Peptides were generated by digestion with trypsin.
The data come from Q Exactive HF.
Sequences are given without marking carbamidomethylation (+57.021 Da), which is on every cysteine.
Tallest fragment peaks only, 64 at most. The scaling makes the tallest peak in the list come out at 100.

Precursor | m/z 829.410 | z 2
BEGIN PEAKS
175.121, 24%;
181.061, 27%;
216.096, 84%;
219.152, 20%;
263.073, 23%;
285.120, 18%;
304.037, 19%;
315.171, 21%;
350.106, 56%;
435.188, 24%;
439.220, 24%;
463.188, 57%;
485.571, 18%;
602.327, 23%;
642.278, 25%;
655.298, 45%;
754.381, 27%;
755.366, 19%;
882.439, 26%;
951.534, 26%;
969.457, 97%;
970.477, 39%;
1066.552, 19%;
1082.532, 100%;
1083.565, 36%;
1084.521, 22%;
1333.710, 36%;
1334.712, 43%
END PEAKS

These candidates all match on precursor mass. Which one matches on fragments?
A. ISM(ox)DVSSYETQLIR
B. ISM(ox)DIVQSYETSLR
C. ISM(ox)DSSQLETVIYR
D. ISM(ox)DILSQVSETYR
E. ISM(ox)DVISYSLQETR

Candidate D. The matched b and y ions number 2 for A, 3 for B, 2 for C, 7 for D and 2 for E.

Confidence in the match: 99%
Peak assignments: y9 at 1082.532; y8 at 969.457; b4 at 463.188; int(SM(ox)D) at 350.106; y5 at 655.298; y6 at 754.381; y7 at 882.439; y1 at 175.121